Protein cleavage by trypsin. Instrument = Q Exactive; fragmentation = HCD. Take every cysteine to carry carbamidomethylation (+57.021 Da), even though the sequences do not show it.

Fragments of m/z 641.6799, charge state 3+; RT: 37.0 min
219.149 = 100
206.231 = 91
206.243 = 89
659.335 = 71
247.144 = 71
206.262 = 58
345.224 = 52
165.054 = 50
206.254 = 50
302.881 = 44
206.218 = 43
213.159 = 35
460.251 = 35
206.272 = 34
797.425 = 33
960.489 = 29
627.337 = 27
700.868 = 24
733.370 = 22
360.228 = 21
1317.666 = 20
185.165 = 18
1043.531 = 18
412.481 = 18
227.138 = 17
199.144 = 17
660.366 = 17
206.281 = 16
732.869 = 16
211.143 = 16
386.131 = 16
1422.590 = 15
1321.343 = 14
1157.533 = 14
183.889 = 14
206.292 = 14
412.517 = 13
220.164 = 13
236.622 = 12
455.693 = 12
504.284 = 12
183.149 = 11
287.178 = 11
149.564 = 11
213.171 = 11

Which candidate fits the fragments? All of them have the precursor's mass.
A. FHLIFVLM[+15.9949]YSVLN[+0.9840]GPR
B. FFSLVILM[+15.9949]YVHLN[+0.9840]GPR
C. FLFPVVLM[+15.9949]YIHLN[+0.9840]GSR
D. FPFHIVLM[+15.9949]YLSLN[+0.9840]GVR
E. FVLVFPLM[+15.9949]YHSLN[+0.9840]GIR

Answer E: FVLVFPLM[+15.9949]YHSLN[+0.9840]GIR.

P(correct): 98%
Peak annotations:
m/z 345.224: y3
m/z 460.251: y4
m/z 660.366: y6
m/z 797.425: y7
m/z 960.489: y8
m/z 1317.666: y11
m/z 659.335: y11++
m/z 732.869: y12++
m/z 247.144: b2
m/z 360.228: b3
m/z 1043.531: y9-CH4SO
m/z 627.337: y11-CH4SO++
m/z 700.868: y12-CH4SO++
m/z 219.149: a2
m/z 733.370: y12++ iso1